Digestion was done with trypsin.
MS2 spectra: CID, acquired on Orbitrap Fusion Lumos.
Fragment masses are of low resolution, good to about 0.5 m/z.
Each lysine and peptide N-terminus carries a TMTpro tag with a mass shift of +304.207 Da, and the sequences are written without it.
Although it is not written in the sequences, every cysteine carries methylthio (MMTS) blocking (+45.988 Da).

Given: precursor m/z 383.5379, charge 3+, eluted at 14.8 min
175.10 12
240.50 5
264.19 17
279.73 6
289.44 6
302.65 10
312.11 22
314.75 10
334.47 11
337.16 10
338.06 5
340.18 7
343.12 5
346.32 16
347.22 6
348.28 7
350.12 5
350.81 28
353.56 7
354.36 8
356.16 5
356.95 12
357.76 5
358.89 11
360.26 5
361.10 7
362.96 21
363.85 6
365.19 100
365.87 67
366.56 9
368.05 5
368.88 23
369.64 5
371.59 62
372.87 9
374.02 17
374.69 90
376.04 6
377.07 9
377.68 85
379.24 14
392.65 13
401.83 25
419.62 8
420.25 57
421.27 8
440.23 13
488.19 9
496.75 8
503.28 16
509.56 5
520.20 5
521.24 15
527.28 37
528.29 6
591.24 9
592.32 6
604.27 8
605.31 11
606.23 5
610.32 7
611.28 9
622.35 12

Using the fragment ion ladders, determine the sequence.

At charge 3+, a precursor m/z of 383.5379 gives a neutral mass of 1147.592 Da.

From the C-terminus, the y series, with water plus one proton (19.018) as its origin:
y1 175.10: +156.08 = R
y2 312.11: +137.01 = H
y3 440.23: +128.12 = Q
y4 527.28: +87.05 = S
Mass difference, last y ion to MH+: 621.32 = a gap (could be M + W, after taking off the terminal +304.21, in either order)

b-ion series, N-terminus onward, starting at 1.007 (a proton):
b1 420.25: +419.24 = D with the terminal +304.21
b2 521.24: +100.99 = T
b3 622.35: +101.11 = T

The spectrum matches DTTSQHR, whose calculated mass is 1147.591 Da.

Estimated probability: 99%
Identified fragments: 175.10 = y1, 312.11 = y2, 440.23 = y3, 527.28 = y4, 264.19 = y4++, 314.75 = y5++, 365.19 = y6++, 420.25 = b1, 521.24 = b2, 622.35 = b3, 488.19 = b6++, 610.32 = y5-H2O, 503.28 = b2-H2O, 604.27 = b3-H2O, 346.32 = b4-H2O++, 377.68 = parent-H2O+++, 421.27 = b1 isotope, 528.29 = y4 isotope